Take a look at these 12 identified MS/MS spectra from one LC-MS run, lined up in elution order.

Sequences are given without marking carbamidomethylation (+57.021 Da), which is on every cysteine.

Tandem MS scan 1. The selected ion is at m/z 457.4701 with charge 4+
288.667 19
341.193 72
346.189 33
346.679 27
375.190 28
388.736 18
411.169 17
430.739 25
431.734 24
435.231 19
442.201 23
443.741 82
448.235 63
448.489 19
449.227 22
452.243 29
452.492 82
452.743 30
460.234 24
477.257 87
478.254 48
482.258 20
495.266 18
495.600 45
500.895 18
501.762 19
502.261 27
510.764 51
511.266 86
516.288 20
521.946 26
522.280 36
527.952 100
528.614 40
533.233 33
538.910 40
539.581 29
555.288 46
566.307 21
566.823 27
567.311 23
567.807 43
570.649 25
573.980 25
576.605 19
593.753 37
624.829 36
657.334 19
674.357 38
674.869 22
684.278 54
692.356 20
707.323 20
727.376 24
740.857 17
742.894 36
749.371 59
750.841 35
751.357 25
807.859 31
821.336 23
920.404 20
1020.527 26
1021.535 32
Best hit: VINSNLHEVHGCYER
Probability: 99%
Bonds covered: 8 of 14; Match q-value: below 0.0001; Protein match: FHA domain protein (MXAN_1330, Q1DCN6); Species: Myxococcus xanthus; Measured neutral mass: 1825.851 Da; Order taken from the database: N5-L6, H7-E8, G11-R15
Assignments: [(684.278, "y(5)"), (821.336, "y(6) +H"), (411.169, "y(6)^2"), (920.404, "y(7) +V"), (593.753, "y(9)^2 +HE"), (707.323, "y(11)^2 +NL"), (750.841, "y(12)^2 +S"), (500.895, "y(12)^3"), (807.859, "y(13)^2 +N"), (538.910, "y(13)^3"), (576.605, "y(14)^3 +I"), (495.266, "b(9)-NH3^2")]
Likely interfering peptide: NKPHVNIGTIGHVDHGK [z=4] - y(3) 341.193, b(4) 477.257, y(5) 555.288, y(7) 749.371, y(10) 1020.527

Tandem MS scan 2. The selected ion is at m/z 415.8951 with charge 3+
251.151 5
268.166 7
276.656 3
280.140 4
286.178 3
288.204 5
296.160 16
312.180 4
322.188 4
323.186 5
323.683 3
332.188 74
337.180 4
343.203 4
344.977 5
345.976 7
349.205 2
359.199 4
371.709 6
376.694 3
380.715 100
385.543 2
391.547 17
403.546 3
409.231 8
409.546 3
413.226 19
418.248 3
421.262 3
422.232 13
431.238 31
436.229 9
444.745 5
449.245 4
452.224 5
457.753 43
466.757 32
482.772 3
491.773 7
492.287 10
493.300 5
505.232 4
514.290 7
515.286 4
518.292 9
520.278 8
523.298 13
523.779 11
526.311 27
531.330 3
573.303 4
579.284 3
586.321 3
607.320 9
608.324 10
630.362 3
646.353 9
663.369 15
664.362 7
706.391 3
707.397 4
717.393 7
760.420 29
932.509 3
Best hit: EALATPHLTHR
Probability: 99%
Bonds covered: 8 of 10; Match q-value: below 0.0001; Protein match: Uncharacterized protein (MXAN_3701, Q1D636); Species: Myxococcus xanthus; Measured neutral mass: 1244.663 Da; Order taken from the database: E1-A2, H10-R11
Assignments: [(312.180, "y(2) +HR"), (413.226, "y(3) +T"), (526.311, "y(4) +L"), (663.369, "y(5) +H"), (332.188, "y(5)^2"), (760.420, "y(6) +P"), (380.715, "y(6)^2"), (431.238, "y(7)^2 +T"), (932.509, "y(8) +A"), (466.757, "y(8)^2"), (523.298, "y(9)^2 +L"), (349.205, "y(9)^3"), (323.186, "y(5)-H2O^2"), (371.709, "y(6)-H2O^2"), (422.232, "y(7)-H2O^2"), (457.753, "y(8)-H2O^2"), (514.290, "y(9)-H2O^2"), (296.160, "b(3)-H2O"), (286.178, "a(3)"), (251.151, "int. HL")]

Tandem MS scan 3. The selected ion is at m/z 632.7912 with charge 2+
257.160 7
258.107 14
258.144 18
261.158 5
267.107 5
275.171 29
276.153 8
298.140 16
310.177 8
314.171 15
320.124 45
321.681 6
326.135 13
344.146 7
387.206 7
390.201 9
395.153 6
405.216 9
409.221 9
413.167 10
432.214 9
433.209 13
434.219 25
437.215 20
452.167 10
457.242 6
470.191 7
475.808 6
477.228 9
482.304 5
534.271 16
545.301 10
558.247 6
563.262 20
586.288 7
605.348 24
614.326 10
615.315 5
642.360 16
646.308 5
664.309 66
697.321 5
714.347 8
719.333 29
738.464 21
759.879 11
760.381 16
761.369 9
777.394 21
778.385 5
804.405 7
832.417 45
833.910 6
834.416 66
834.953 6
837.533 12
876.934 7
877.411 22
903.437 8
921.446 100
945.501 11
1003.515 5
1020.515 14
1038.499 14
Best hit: EDVSGLTEGAMR
Probability: 90%
Bonds covered: 7 of 11; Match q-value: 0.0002; Protein match: Polyketide synthase (MXAN_4527, Q1D3S8); Species: Myxococcus xanthus; Measured neutral mass: 1263.568 Da; Order taken from the database: E1-D2, G9-R12
Assignments: [(434.219, "y(4)"), (563.262, "y(5) +E"), (664.309, "y(6) +T"), (777.394, "y(7) +L"), (834.416, "y(8) +G"), (921.446, "y(9) +S"), (1020.515, "y(10) +V"), (344.146, "b(3) +EDV"), (903.437, "y(9)-H2O"), (326.135, "b(3)-H2O"), (413.167, "b(4)-H2O"), (470.191, "b(5)-H2O"), (258.107, "int. EGA"), (258.144, "int. SGL")]
Likely interfering peptide: SKSEITDEQYQEFYK [z=3] - y(2) 310.177, y(3) 457.242, y(4) 586.288, y(5) 714.347, b(7) 761.369, y(6) 877.411

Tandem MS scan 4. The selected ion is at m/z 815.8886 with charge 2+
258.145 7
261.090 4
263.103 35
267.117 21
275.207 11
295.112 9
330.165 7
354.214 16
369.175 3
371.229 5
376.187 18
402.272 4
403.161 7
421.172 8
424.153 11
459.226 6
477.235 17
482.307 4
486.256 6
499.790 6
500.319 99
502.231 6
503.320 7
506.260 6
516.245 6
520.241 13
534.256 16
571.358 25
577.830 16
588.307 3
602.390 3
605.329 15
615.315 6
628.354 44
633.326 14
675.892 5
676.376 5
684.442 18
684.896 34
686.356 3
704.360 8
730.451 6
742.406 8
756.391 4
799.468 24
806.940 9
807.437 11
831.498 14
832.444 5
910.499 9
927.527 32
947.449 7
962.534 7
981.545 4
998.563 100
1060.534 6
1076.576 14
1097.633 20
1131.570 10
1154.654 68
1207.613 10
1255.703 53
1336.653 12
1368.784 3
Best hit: YMEMNMTQVTGVVK
Probability: 90%
Bonds covered: 9 of 13; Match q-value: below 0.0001; Protein match: AsmA family protein (MXAN_0182, Q1DFV8); Species: Myxococcus xanthus; Measured neutral mass: 1629.763 Da; Order taken from the database: Y1-M2, G11-K14
Assignments: [(402.272, "y(4)"), (503.320, "y(5) +T"), (602.390, "y(6) +V"), (730.451, "y(7) +Q"), (831.498, "y(8) +T"), (962.534, "y(9) +M"), (1076.576, "y(10) +N"), (1207.613, "y(11) +M"), (1336.653, "y(12) +E"), (295.112, "b(2) +YM"), (424.153, "b(3) +E"), (267.117, "a(2)")]
Likely interfering peptide: FDITGVAQDLAPQKK [z=2] - b(2) 263.103, y(2) 275.207, b(3) 376.187, b(4) 477.235, y(4) 500.319, b(5) 534.256, y(5) 571.358, b(6) 633.326, y(6) 684.442, b(7) 704.360, y(7) 799.468, y(8) 927.527, b(9) 947.449, y(9) 998.563, b(10) 1060.534, y(10) 1097.633, b(11) 1131.570, y(11) 1154.654, y(12) 1255.703, y(13) 1368.784

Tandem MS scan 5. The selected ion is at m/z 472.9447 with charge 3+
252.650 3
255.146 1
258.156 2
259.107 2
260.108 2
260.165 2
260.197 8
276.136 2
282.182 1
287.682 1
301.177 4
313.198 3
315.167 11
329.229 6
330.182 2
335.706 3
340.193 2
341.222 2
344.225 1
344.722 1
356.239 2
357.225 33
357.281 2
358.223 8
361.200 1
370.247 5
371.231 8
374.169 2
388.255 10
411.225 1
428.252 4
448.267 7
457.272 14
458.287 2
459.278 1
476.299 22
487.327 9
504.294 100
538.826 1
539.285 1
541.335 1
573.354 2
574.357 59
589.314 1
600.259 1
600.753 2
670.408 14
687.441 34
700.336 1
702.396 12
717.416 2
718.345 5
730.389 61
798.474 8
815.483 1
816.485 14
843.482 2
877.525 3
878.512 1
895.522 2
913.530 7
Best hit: RTVFPEISVQLK
Probability: 99%
Bonds covered: 9 of 11; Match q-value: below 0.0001; Protein match: Small ribosomal subunit protein uS8 (rpsH, Q1D761); Species: Myxococcus xanthus; Measured neutral mass: 1415.812 Da; Order taken from the database: R1-T2, L11-K12
Assignments: [(260.197, "y(2) +LK"), (388.255, "y(3) +Q"), (487.327, "y(4) +V"), (574.357, "y(5) +S"), (287.682, "y(5)^2"), (687.441, "y(6) +I"), (344.225, "y(6)^2"), (816.485, "y(7) +E"), (913.530, "y(8) +P"), (457.272, "y(8)^2"), (258.156, "b(2) +RT"), (357.225, "b(3) +V"), (504.294, "b(4) +F"), (252.650, "b(4)^2"), (301.177, "b(5)^2 +P"), (730.389, "b(6) +E"), (843.482, "b(7) +I"), (370.247, "y(3)-H2O"), (371.231, "y(3)-NH3"), (670.408, "y(6)-NH3"), (798.474, "y(7)-H2O"), (895.522, "y(8)-H2O"), (448.267, "y(8)-H2O^2"), (329.229, "a(3)"), (476.299, "a(4)"), (702.396, "a(6)"), (815.483, "a(7)"), (315.167, "int. SVQ"), (374.169, "int. FPE"), (428.252, "int. ISVQ")]

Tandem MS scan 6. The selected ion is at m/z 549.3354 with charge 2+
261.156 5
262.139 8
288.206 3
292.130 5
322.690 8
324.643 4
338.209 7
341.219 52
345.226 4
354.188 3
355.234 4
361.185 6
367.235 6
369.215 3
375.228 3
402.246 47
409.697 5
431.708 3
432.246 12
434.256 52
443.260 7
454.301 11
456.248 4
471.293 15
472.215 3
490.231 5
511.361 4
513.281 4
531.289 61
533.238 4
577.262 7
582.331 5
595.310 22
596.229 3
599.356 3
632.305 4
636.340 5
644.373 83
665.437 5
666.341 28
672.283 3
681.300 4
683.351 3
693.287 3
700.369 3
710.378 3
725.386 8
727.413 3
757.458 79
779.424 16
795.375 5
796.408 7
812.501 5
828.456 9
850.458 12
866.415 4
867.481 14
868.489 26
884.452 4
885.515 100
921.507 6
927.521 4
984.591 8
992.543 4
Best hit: LVQLLEGGLR
Probability: 99%
Bonds covered: 8 of 9; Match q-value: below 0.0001; Protein match: FHA domain protein (MXAN_3201, Q1D7H1); Species: Myxococcus xanthus; Measured neutral mass: 1096.656 Da; Order taken from the database: L9-R10
Assignments: [(288.206, "y(2) +LR"), (345.226, "y(3) +G"), (402.246, "y(4) +G"), (531.289, "y(5) +E"), (644.373, "y(6) +L"), (322.690, "y(6)^2"), (757.458, "y(7) +L"), (885.515, "y(8) +Q"), (443.260, "y(8)^2"), (984.591, "y(9) +V"), (341.219, "b(3) +LVQ"), (454.301, "b(4) +L"), (513.281, "y(5)-H2O"), (868.489, "y(8)-NH3"), (434.256, "y(8)-H2O^2"), (355.234, "int. QLL")]
Likely interfering peptide: IVNEPTAAALAYGLDK [z=3] - y(2) 262.139, y(4) 432.246, b(4) 456.248, y(5) 595.310, y(6) 666.341, b(7) 725.386, y(9) 921.507, y(10) 992.543

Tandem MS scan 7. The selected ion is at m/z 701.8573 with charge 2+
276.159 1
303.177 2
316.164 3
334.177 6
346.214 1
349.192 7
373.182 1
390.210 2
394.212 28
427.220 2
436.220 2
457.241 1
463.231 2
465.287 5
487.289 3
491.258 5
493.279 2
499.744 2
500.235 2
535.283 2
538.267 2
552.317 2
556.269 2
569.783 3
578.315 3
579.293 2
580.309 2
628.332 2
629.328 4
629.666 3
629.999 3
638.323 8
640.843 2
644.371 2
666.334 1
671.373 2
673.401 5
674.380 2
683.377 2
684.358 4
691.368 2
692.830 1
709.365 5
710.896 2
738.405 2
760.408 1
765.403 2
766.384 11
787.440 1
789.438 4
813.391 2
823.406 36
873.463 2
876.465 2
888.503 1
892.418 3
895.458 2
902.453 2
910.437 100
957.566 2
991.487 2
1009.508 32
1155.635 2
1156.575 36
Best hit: FVFVSGGAFTSGAR
Probability: 99%
Bonds covered: 10 of 13; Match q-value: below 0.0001; Protein match: histidine kinase (MXAN_0195, Q1DFU6); Species: Myxococcus xanthus; Measured neutral mass: 1401.700 Da; Order taken from the database: F1-V2, G12-R14
Assignments: [(303.177, "y(3) +GAR"), (390.210, "y(4) +S"), (491.258, "y(5) +T"), (638.323, "y(6) +F"), (709.365, "y(7) +A"), (766.384, "y(8) +G"), (823.406, "y(9) +G"), (910.437, "y(10) +S"), (1009.508, "y(11) +V"), (1156.575, "y(12) +F"), (394.212, "b(3) +FVF"), (493.279, "b(4) +V"), (580.309, "b(5) +S"), (373.182, "y(4)-NH3"), (991.487, "y(11)-H2O"), (569.783, "y(12)-H2O^2"), (465.287, "a(4)"), (552.317, "a(5)"), (316.164, "int. FVS-H2O"), (334.177, "int. FVS"), (346.214, "int. VFV")]

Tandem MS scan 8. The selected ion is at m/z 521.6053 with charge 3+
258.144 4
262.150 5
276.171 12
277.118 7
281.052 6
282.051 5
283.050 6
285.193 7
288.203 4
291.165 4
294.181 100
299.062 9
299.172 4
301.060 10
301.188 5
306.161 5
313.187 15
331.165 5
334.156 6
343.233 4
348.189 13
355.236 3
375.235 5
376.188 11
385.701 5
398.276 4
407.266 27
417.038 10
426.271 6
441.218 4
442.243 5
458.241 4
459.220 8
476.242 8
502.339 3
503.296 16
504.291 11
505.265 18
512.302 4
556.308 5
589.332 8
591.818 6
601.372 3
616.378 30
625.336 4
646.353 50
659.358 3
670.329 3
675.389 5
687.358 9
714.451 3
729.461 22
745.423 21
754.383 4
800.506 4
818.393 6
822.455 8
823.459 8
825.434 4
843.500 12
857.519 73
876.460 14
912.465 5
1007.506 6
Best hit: GQLSGIMMVGLQGSGK
Probability: 99%
Bonds covered: 9 of 15; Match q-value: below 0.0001; Protein match: Signal recognition particle protein (ffh, Q1D2W0); Species: Myxococcus xanthus; Measured neutral mass: 1561.794 Da; Order taken from the database: G1-L3, S4-I6, S14-K16
Assignments: [(291.165, "y(3) +SGK"), (348.189, "y(4) +G"), (476.242, "y(5) +Q"), (589.332, "y(6) +L"), (646.353, "y(7) +G"), (745.423, "y(8) +V"), (876.460, "y(9) +M"), (1007.506, "y(10) +M"), (299.172, "b(3) +GQL"), (556.308, "b(6) +SGI"), (687.358, "b(7) +M"), (818.393, "b(8) +M"), (331.165, "y(4)-NH3"), (458.241, "y(5)-H2O"), (459.220, "y(5)-NH3"), (670.329, "b(7)-NH3"), (659.358, "a(7)"), (258.144, "int. LSG")]
Likely interfering peptide: ALGALLQLSR [z=2] - y(2) 262.150, b(4) 313.187, y(3) 375.235, b(5) 426.271, y(4) 503.296, y(5) 616.378, y(6) 729.461, y(7) 800.506, y(8) 857.519

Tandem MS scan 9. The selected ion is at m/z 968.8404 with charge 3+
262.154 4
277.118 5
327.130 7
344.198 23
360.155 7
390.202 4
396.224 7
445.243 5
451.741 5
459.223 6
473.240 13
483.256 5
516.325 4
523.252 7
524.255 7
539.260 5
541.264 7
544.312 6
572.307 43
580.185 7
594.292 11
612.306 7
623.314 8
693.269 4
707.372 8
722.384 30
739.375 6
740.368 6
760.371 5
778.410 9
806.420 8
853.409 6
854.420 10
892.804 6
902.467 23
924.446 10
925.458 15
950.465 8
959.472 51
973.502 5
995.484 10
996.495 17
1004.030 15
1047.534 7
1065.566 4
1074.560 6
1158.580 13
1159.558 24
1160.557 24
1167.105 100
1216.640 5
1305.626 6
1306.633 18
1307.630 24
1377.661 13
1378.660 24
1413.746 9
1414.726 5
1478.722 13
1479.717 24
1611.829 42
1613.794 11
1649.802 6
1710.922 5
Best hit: LDPFVPAASPQAVPTPELTAPSSDAAAKR
Probability: 90%
Bonds covered: 12 of 28; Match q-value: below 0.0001; Protein match: Retron Mx162 reverse transcriptase (P23072); Species: Myxococcus xanthus; Measured neutral mass: 2903.499 Da; Order taken from the database: L1-D2, P3-F4, P6-A8, P10-A12, P14-T15, P16-L18, P21-D24, A25-R29
Assignments: [(516.325, "y(5)"), (902.467, "y(9)"), (451.741, "y(9)^2"), (973.502, "y(10) +A"), (1074.560, "y(11) +T"), (1413.746, "y(14) +PEL"), (707.372, "y(14)^2"), (1611.829, "y(16) +PT"), (806.420, "y(16)^2"), (1710.922, "y(17) +V"), (1004.030, "y(20)^2 +PQA"), (1047.534, "y(21)^2 +S"), (1167.105, "y(24)^2 +PAA"), (1216.640, "y(25)^2 +V"), (892.804, "y(27)^3 +PF"), (473.240, "b(4)"), (572.307, "b(5) +V"), (1158.580, "y(24)-NH3^2"), (722.384, "b(7)-H2O"), (445.243, "a(4)"), (544.312, "a(5)"), (344.198, "int. PFV"), (360.155, "int. DPF"), (396.224, "int. PQAV"), (459.223, "int. DPFV")]
Likely interfering peptide: QGTGLTAFYAANSLSNYR [z=2] - y(4) 539.260, y(6) 739.375, y(9) 995.484, y(11) 1305.626

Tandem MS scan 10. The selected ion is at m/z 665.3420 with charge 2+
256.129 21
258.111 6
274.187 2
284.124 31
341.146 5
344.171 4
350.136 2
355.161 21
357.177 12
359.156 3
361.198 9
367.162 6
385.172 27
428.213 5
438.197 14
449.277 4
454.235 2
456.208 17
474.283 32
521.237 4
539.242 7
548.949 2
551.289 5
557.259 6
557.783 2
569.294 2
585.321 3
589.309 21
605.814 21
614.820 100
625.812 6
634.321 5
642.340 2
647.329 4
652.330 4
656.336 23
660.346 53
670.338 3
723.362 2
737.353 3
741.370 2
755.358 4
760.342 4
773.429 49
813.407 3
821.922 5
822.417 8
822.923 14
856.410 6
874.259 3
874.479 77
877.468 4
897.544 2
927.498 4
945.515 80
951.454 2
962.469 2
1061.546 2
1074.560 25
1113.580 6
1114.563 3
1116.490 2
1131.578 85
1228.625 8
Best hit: TPGEATLADIWR
Probability: 99%
Bonds covered: 10 of 11; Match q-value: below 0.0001; Protein match: Non-ribosomal peptide synthase MxaA (MXAN_4525, Q1D3T0); Species: Myxococcus xanthus; Measured neutral mass: 1328.669 Da; Order taken from the database: W11-R12
Assignments: [(361.198, "y(2) +WR"), (474.283, "y(3) +I"), (589.309, "y(4) +D"), (660.346, "y(5) +A"), (773.429, "y(6) +L"), (874.479, "y(7) +T"), (945.515, "y(8) +A"), (1074.560, "y(9) +E"), (1131.578, "y(10) +G"), (1228.625, "y(11) +P"), (614.820, "y(11)^2"), (256.129, "b(3) +TPG"), (385.172, "b(4) +E"), (456.208, "b(5) +A"), (557.259, "b(6) +T"), (670.338, "b(7) +L"), (741.370, "b(8) +A"), (856.410, "b(9) +D"), (344.171, "y(2)-NH3"), (642.340, "y(5)-H2O"), (927.498, "y(8)-H2O"), (557.783, "y(10)-NH3^2"), (605.814, "y(11)-H2O^2"), (367.162, "b(4)-H2O"), (438.197, "b(5)-H2O"), (539.242, "b(6)-H2O"), (652.330, "b(7)-H2O"), (723.362, "b(8)-H2O"), (357.177, "a(4)"), (428.213, "a(5)"), (656.336, "parent-H2O^2"), (284.124, "int. PGE"), (355.161, "int. PGEA"), (359.156, "int. GEAT"), (569.294, "int. PGEATL")]

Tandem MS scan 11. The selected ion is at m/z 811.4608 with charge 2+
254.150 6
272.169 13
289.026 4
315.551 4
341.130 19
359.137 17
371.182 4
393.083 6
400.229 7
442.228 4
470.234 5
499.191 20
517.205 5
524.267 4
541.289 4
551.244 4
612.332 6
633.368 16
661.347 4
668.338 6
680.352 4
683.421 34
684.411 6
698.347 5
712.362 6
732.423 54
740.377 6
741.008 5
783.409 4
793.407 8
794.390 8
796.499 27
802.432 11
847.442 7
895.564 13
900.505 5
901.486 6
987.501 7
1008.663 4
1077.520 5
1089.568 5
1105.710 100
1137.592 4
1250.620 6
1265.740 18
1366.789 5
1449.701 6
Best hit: GTPTCPIVLGLLQPR
Probability: 99%
Bonds covered: 10 of 14; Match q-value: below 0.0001; Protein match: DUF6484 domain-containing protein (MXAN_1304, Q1DCR2); Species: Myxococcus xanthus; Measured neutral mass: 1620.907 Da; Order taken from the database: G1-T2, G10-L12, P14-R15
Assignments: [(272.169, "y(2) +PR"), (400.229, "y(3) +Q"), (683.421, "y(6) +GLL"), (796.499, "y(7) +L"), (895.564, "y(8) +V"), (1008.663, "y(9) +I"), (1105.710, "y(10) +P"), (1265.740, "y(11) +C"), (633.368, "y(11)^2"), (1366.789, "y(12) +T"), (732.423, "y(13)^2 +P"), (517.205, "b(5)"), (499.191, "b(5)-H2O"), (341.130, "int. PTC-H2O"), (359.137, "int. PTC"), (668.338, "int. PTCPIV")]

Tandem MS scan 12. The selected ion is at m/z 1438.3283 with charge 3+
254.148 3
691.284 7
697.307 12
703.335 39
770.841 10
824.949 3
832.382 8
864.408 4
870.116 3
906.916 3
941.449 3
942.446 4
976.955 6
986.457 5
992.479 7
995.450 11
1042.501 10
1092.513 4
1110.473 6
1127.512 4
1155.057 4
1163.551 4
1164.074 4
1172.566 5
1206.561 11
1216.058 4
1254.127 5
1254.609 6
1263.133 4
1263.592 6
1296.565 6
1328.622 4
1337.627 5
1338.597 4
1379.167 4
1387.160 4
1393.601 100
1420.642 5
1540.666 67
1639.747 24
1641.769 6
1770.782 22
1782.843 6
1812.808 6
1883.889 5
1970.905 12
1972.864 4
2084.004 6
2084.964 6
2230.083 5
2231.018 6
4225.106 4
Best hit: VATACLM[Oxidation]TKPGGFSPDYSALSTASLMVFPWDYEPSTGDAR
Probability: 90%
Bonds covered: 15 of 39; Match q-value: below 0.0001; Protein match: Phosphoribosyl transferase domain protein (MXAN_1075, Q1DDD8); Species: Myxococcus xanthus; Measured neutral mass: 4311.963 Da; Order taken from the database: V1-T8, P10-Y17, S18-A19, S21-S24, P34-R40
Assignments: [(703.335, "y(7)"), (832.382, "y(8) +E"), (995.450, "y(9) +Y"), (1110.473, "y(10) +D"), (1296.565, "y(11) +W"), (1393.601, "y(12) +P"), (697.307, "y(12)^2"), (1540.666, "y(13) +F"), (770.841, "y(13)^2"), (1639.747, "y(14) +V"), (1770.782, "y(15) +M"), (1883.889, "y(16) +L"), (942.446, "y(16)^2"), (864.408, "b(8)"), (992.479, "b(9) +K"), (1812.808, "b(17)"), (906.916, "b(17)^2"), (1970.905, "b(19) +SA"), (2084.004, "b(20) +L"), (1042.501, "b(20)^2"), (1337.627, "b(26)^2"), (1387.160, "b(27)^2 +V"), (254.148, "b(3)-H2O"), (1420.642, "b(14)-NH3"), (976.955, "b(19)-H2O^2"), (1127.512, "b(22)-H2O^2"), (1163.551, "b(23)-NH3^2"), (1206.561, "b(24)-H2O^2"), (1263.592, "b(25)-NH3^2"), (1328.622, "b(26)-H2O^2")]

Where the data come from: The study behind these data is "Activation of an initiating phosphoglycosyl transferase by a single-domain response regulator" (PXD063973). The specimen is from Myxococcus xanthus DK 1622. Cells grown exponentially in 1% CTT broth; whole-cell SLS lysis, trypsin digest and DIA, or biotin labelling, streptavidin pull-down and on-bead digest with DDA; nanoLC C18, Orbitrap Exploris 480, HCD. Experimental condition: strain: DK1622 background; material: cells. The sample was digested using trypsin. Instrument: Orbitrap Exploris 480, HCD.